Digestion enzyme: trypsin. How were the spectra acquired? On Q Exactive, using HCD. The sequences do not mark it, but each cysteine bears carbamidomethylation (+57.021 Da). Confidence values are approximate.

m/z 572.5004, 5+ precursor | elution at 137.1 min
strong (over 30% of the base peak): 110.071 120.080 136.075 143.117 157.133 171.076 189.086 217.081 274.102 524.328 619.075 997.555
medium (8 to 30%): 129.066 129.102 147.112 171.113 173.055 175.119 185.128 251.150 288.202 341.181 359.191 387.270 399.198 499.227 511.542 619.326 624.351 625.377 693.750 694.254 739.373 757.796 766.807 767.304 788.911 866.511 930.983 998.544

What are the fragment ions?
Imm-H at 110.07 | Imm-Y at 136.08 | internal GL-CO at 143.12 | internal LA-CO at 157.13 | internal GL at 171.11 | internal DG at 173.06 | y1 at 175.12 | internal LA at 185.13 | a2 at 189.09 | b2 at 217.08 | internal HL at 251.15 | b3 at 274.10 | y2 at 288.20 | y3 at 387.27 | internal PTYH at 499.23 | y4 at 524.33 | y10 2+ at 624.35 | y5 at 625.38 | y12 2+ at 739.37 | y13 2+ at 788.91 | y7 at 866.51 | y16 2+ at 930.98 | y8 at 997.56

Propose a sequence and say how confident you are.
TDGLPTYHLANVVDDHLMQITHVIR
Match confidence: almost certain

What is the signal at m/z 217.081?
Peak m/z 217.081 -> b2: the first 2 residues (TD), charge 1+.

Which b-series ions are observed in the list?
b2 and b3.

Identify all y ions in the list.
y1, y2, y3, y4, y5, y7, y8, y10, y12, y13 and y16.